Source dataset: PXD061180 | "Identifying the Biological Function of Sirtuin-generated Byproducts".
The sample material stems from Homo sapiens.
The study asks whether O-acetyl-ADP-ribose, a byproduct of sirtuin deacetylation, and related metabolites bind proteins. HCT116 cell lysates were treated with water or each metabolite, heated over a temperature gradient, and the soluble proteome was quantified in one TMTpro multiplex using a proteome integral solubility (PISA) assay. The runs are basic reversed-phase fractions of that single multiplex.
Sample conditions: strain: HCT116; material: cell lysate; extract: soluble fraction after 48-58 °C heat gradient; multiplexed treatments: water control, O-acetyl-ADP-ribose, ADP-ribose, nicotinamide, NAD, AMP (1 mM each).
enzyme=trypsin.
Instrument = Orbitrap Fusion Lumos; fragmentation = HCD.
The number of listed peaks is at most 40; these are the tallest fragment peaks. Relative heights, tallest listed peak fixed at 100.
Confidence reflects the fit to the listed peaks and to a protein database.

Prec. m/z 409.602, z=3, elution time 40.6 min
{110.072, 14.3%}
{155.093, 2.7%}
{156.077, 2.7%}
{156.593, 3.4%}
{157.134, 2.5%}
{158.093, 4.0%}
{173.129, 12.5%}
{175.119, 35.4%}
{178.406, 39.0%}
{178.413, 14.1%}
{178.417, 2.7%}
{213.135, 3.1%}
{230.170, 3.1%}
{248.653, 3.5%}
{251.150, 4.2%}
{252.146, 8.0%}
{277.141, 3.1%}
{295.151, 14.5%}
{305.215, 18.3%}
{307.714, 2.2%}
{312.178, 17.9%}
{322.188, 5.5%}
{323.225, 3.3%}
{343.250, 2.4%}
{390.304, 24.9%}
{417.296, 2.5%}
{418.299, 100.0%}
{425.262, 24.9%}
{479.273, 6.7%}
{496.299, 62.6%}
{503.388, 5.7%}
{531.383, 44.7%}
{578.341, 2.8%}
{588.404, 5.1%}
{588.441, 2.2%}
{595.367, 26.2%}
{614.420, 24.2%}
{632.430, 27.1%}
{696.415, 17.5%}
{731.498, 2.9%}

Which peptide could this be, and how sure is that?
(tmtpro)-LITVALHR
How sure: 0.99

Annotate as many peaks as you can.
418.299 b1
496.299 y4
531.383 b2
175.119 y1
632.430 b3
595.367 y5
425.262 y3
390.304 a1
614.420 b3-H2O
305.215 whole tag
312.178 y2
696.415 y6
295.151 y2-NH3
110.072 immonium H
479.273 y4-NH3
503.388 a2
322.188 internal ALH
251.150 internal LH
158.093 y1-NH3
248.653 y4++
156.593 y2++
213.135 y3++
731.498 b4
578.341 y5-NH3

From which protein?
eEF1A lysine and N-terminal methyltransferase (METTL13, Q8N6R0), residues 333 to 340.

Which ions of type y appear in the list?
y1, y2, y3, y4, y5 and y6.

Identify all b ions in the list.
b1, b2, b3 and b4.